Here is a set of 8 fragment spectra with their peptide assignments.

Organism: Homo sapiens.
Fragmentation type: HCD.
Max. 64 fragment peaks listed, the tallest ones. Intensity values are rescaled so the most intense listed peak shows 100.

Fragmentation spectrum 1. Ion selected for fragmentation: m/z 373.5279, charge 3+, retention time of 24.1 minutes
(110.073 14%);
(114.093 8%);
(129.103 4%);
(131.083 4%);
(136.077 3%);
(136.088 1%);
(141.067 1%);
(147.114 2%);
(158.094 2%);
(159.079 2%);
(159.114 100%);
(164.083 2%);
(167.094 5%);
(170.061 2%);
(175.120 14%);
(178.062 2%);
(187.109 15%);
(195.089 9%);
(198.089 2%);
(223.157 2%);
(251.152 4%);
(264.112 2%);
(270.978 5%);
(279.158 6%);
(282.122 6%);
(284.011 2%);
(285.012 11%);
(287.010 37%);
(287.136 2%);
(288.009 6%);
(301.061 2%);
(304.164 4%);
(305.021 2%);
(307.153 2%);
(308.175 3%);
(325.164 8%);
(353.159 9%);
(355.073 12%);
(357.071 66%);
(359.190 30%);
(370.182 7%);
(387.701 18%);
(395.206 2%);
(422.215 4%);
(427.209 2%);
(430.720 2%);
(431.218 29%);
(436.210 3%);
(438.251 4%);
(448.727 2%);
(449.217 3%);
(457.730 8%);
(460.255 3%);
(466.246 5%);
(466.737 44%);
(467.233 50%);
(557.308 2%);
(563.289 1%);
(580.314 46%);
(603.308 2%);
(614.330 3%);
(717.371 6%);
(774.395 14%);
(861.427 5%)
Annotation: y1+ +R (175.12) | y2+ +E (304.16) | y3+ +Y (467.23) | y4+ +L (580.31) | y5+ +H (717.37) | y5++ (359.19) | y6+ +G (774.40) | y6++ (387.70) | y7+ +S (861.43) | y7++ (431.22) | y8++ +A (466.74) | b2+ +SV (187.11) | y1-NH3+ (158.09) | y2-NH3+ (287.14) | y3-H2O+ (449.22) | y4-NH3+ (563.29) | y7-H2O++ (422.22) | y8-H2O++ (457.73) | a2+ (159.11) | int(AS-CO) (131.08) | int(AS-H2O) (141.07) | int(AS) (159.08) | int(GH-CO) (167.09) | int(GH) (195.09) | int(HL-CO) (223.16) | int(HL) (251.15) | int(SGH-H2O) (264.11) | int(SGH) (282.12) | int(GHL) (308.18) | int(ASGH) (353.16) | int(SGHL) (395.21) | imm(H) (110.07) | imm(Y) (136.08)
Proposed sequence: SVASGHLYER (confidence 0.99)
Stretches of unproven order: S1-V2

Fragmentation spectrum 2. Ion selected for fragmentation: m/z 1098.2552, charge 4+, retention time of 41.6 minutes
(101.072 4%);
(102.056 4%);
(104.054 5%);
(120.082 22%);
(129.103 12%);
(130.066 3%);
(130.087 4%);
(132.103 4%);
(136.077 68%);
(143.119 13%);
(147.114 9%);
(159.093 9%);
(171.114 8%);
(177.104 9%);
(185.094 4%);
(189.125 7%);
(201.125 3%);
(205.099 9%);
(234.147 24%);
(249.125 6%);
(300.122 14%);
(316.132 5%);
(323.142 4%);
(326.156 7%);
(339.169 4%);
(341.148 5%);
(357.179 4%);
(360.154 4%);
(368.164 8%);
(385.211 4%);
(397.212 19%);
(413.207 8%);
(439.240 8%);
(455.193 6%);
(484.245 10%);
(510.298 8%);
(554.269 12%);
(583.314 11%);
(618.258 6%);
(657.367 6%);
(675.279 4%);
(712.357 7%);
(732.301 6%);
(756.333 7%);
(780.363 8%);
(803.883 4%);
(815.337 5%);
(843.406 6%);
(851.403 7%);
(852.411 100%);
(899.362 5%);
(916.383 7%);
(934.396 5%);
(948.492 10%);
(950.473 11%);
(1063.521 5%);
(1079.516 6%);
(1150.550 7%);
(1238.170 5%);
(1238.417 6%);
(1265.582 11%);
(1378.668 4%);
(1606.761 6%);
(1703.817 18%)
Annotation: y1+ +K (147.11) | y2+ +S (234.15) | y3+ +Y (397.21) | y4+ +L (510.30) | y5+ +F (657.37) | y8+ +GSF (948.49) | y9+ +D (1063.52) | y10+ +S (1150.55) | y12+ +LD (1378.67) | y14+ +PM (1606.76) | y14++ (803.88) | y15+ +P (1703.82) | y15++ (852.41) | b2+ +GF (205.10) | b3+ +Y (368.16) | b7+ (780.36) | b8+ +A (851.40) | b9+ +V (950.47) | b10+ +E (1079.52) | y1-H2O+ (129.10) | y1-NH3+ (130.09) | y15-H2O++ (843.41) | a2+ (177.10) | int(AV-CO) (143.12) | int(AV) (171.11) | int(PS) (185.09) | int(PSD) (300.12) | int(EW) (316.13) | int(PPM) (326.16) | int(PEN) (341.15) | int(SSGQ) (360.15) | int(PSDI) (413.21) | int(PPML) (439.24) | int(PENN) (455.19) | int(PSDIA) (484.25) | int(PPMLD) (554.27) | int(PSDIAV) (583.31) | int(PENNY) (618.26) | int(PENNYN) (732.30) | imm(Q) (101.07) | imm(E) (102.06) | imm(M) (104.05) | imm(F) (120.08) | imm(Y) (136.08) | imm(W) (159.09)
Proposed sequence: GFYPSDIAVEWESSGQPENNYNTTPPMLDSDGSFFLYSK (confidence 0.90)
Stretches of unproven order: G1-F2, P4-I7, W11-T24, P26-M27, L28-D29, G32-F34

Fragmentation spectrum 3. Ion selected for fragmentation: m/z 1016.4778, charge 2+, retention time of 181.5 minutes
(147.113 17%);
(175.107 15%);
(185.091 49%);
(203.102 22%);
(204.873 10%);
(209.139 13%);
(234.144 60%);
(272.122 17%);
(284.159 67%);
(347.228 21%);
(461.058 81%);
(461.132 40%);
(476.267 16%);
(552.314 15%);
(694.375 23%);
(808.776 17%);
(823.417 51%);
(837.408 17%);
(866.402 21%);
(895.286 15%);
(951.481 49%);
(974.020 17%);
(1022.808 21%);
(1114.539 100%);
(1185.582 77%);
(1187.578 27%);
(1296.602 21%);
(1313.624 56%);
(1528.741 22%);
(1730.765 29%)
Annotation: y1+ +K (147.11) | y2+ +S (234.14) | y3+ +I (347.23) | y4+ +E (476.27) | y6+ +AF (694.38) | y7+ +E (823.42) | y8+ +Q (951.48) | y9+ +Y (1114.54) | y10+ +A (1185.58) | y11+ +Q (1313.62) | y13+ +SQ (1528.74) | y15+ +SN[+0.9840] (1730.77) | b2+ +TT (203.10) | y11-NH3+ (1296.60) | b2-H2O+ (185.09) | b3-H2O+ (284.16) | a2+ (175.11)
Proposed sequence: TTVSN[+0.9840]SQQAYQEAFEISK (confidence 0.90) / TTVSNSQ[+0.9840]QAYQEAFEISK (confidence 0.05)
Source protein: 14-3-3 protein beta/alpha (YWHAB, P31946)
Stretches of unproven order: S4-N5, S6-Q7, A13-F14

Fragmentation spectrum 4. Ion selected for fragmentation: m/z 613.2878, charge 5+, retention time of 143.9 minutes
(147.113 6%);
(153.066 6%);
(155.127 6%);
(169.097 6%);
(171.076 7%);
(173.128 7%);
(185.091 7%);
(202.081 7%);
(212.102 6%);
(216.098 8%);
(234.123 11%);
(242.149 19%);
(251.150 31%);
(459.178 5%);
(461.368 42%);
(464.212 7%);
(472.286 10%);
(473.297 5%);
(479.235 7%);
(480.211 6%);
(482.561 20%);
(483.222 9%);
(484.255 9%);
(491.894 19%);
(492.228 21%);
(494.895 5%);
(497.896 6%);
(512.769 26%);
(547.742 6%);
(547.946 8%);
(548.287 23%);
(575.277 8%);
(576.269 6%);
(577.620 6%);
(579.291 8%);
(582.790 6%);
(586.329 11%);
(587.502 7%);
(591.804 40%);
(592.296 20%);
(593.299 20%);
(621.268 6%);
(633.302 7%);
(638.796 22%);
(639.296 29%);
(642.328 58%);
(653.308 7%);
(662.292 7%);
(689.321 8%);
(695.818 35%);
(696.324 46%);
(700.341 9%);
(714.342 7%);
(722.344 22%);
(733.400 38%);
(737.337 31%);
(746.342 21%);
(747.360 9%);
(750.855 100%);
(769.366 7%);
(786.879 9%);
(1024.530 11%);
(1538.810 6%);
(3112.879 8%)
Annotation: y4+ (472.29) | y5+ +N (586.33) | y6+ +F (733.40) | y8++ +PH (484.26) | y9+ +G (1024.53) | y9++ (512.77) | y10++ +A (548.29) | y11++ +S (591.80) | y12++ +T (642.33) | y13++ +C[+57.0215] (722.34) | y14++ +G (750.86) | b2+ +LH (251.15) | b5+ +GFH (592.30) | b8++ +VHE (479.24) | b11++ +FGD (638.80) | b12++ +N (695.82) | b12+++ (464.21) | b13++ +T (746.34) | b13+++ (497.90) | b13-H2O++ (737.34) | int(NP) (212.10) | int(NT) (216.10) | b11++ isotope (639.30) | b12++ isotope (696.32)
Proposed sequence: LHGFHVHEFGDNTAGC[+57.0215]TSAGPHFNPLSR (confidence 0.99)
Source protein: Superoxide dismutase [Cu-Zn] (SOD1, P00441)
Stretches of unproven order: L1-H2, G3-H5, V6-E8, F9-D11, P21-H22, P25-R28

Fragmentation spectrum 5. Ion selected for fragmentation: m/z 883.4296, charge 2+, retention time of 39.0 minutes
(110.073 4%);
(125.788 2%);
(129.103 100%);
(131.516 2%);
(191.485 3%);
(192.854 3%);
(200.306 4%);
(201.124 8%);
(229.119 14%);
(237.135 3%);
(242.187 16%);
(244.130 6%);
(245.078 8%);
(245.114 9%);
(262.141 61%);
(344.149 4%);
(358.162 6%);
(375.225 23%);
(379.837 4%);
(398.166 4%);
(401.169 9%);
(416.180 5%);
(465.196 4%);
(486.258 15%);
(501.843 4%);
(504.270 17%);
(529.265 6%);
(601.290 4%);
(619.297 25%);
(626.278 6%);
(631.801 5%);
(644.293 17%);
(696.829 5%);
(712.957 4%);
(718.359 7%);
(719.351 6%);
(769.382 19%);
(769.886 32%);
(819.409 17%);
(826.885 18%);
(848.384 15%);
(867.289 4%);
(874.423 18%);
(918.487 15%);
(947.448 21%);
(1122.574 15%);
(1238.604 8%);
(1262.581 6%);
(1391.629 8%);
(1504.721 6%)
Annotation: y2+ +KD (262.14) | y3+ +L (375.23) | y4+ +E (504.27) | y5+ +D (619.30) | y6+ +V (718.36) | y7+ +T (819.41) | y8+ +V (918.49) | y10+ +GF (1122.57) | y14++ (769.38) | y15++ +D (826.89) | b2+ +ID (229.12) | b4+ +GD (401.17) | b5+ +K (529.27) | b6+ +D (644.29) | b8+ +GF (848.38) | b9+ +V (947.45) | b12+ +TVD (1262.58) | b12++ (631.80) | b13+ +E (1391.63) | b14+ +L (1504.72) | y2-H2O+ (244.13) | y2-NH3+ (245.11) | y4-H2O+ (486.26) | y5-H2O+ (601.29) | b6-H2O+ (626.28) | b8-NH3++ (416.18) | a2+ (201.12) | parent-H2O++ (874.42) | int(LK) (242.19) | int(DE) (245.08) | int(VDE) (344.15) | int(DEL) (358.16) | y14++ isotope (769.89)
Proposed sequence: IDGDKDGFVTVDELKD (confidence 0.99)
Source protein: Calumenin (CALU, O43852)
Stretches of unproven order: G3-D4, G7-F8, K15-D16

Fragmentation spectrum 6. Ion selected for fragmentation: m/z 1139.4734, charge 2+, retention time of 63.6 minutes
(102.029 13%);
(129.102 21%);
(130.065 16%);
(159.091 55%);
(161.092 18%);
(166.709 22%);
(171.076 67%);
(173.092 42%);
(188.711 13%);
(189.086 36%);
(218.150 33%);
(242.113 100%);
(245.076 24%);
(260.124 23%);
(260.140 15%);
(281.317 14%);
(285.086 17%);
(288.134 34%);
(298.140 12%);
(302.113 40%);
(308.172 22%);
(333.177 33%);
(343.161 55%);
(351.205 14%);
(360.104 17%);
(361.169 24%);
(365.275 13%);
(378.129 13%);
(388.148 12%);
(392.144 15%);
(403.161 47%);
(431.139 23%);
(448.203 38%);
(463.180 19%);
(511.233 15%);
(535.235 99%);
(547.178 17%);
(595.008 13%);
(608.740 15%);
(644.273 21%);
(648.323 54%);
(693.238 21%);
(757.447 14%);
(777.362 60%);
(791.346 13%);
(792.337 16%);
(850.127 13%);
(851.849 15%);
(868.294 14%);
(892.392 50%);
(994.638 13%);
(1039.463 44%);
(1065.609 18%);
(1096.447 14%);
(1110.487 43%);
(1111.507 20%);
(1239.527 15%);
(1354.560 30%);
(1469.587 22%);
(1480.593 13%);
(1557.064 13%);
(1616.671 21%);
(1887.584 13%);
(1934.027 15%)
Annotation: y2+ +AK (218.15) | y3+ +D (333.18) | y4+ +D (448.20) | y5+ +S (535.24) | y6+ +I (648.32) | y7+ +E (777.36) | y8+ +D (892.39) | y9+ +F (1039.46) | y10+ +A (1110.49) | y11+ +E (1239.53) | y12+ +D (1354.56) | y13+ +D (1469.59) | y14+ +F (1616.67) | b2+ +TS (189.09) | b3+ +A (260.12) | b4+ +T (361.17) | y1-H2O+ (129.10) | b2-H2O+ (171.08) | b3-H2O+ (242.11) | b4-H2O+ (343.16) | b6-H2O+ (644.27) | b7-H2O+ (791.35) | a2+ (161.09) | int(AT) (173.09) | int(DE) (245.08) | int(TW-CO) (260.14) | int(TW) (288.13) | int(WD) (302.11) | int(DDE) (360.10) | int(DFD) (378.13) | int(FDE) (392.14) | int(TWD) (403.16) | int(DDEA) (431.14) | int(DEAF) (463.18) | imm(W) (159.09)
Proposed sequence: TSATWDFDDEAFDEISDDAK (confidence 0.99)
Source protein: Myosin light chain kinase, smooth muscle (MYLK, Q15746)
Stretches of unproven order: T1-S2, W5-D6, A19-K20

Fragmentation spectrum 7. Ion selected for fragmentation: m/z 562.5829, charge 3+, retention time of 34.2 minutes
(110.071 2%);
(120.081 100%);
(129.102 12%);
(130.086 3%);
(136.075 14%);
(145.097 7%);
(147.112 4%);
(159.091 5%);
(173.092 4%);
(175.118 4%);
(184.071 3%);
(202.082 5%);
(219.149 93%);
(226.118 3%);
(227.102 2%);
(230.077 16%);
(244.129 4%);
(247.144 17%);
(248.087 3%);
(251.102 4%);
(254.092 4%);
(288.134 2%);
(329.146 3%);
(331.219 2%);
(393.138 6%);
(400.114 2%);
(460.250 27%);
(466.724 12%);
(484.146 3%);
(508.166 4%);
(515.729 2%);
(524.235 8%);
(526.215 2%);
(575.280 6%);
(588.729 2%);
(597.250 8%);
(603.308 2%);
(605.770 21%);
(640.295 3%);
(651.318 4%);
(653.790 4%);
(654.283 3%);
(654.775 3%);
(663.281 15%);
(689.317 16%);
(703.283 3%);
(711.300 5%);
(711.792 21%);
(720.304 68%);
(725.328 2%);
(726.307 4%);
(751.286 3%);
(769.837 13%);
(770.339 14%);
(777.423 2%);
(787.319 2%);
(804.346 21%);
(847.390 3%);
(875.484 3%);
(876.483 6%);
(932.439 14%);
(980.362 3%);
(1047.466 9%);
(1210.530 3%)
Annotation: y4+ (460.25) | y5+ +D (575.28) | y6+ +N (689.32) | y7+ +D (804.35) | y8+ +K (932.44) | y8++ (466.72) | y9+ +D (1047.47) | y9++ (524.24) | y10+ +Y (1210.53) | y10++ (605.77) | y11++ +D (663.28) | y13++ +VN (769.84) | b2+ +FV (247.14) | b12++ (720.30) | y7-NH3+ (787.32) | y9-NH3++ (515.73) | y10-NH3++ (597.25) | y11-H2O++ (654.28) | b12-H2O++ (711.30) | b12-NH3++ (711.79) | a2+ (219.15) | int(ND-CO) (202.08) | int(ND) (230.08) | int(DK) (244.13) | int(VND) (329.15) | int(NDY) (393.14) | int(NDYD) (508.17) | imm(F) (120.08) | imm(Y) (136.08) | y13++ isotope (770.34)
Proposed sequence: FVNDYDKDNDGRLD (confidence 0.99)
Source protein: Reticulocalbin-2 (RCN2, Q14257)
Stretches of unproven order: G11-R12, L13-D14

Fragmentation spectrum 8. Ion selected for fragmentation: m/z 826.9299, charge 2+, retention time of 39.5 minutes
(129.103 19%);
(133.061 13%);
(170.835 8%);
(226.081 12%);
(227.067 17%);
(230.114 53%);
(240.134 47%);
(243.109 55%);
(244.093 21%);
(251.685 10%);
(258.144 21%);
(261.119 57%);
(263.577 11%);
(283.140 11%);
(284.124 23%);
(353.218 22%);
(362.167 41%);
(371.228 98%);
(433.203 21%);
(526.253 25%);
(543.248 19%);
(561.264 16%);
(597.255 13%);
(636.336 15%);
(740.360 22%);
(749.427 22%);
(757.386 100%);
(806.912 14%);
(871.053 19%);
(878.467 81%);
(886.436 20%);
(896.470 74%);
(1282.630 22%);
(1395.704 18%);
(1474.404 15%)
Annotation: y1+ +N (133.06) | y2+ +Q (261.12) | y3+ +T (362.17) | y4+ +A (433.20) | y5+ +Q (561.26) | y7+ +PV (757.39) | y8+ +E (886.44) | y12+ (1282.63) | y13+ +L (1395.70) | b2+ +EK (258.14) | b3+ +L (371.23) | b8+ (896.47) | y2-H2O+ (243.11) | y2-NH3+ (244.09) | y5-H2O+ (543.25) | y7-NH3+ (740.36) | b2-H2O+ (240.13) | b3-H2O+ (353.22) | b6-H2O+ (636.34) | b7-H2O+ (749.43) | b8-H2O+ (878.47) | int(TQ) (230.11) | int(PGE) (284.12) | int(PGELE) (526.25)
Proposed sequence: EKLPGELEPVQATQN (confidence 0.99)
Source protein: Eukaryotic translation initiation factor 3 subunit G (EIF3G, O75821)
Stretches of unproven order: E1-K2, P4-L7, P9-V10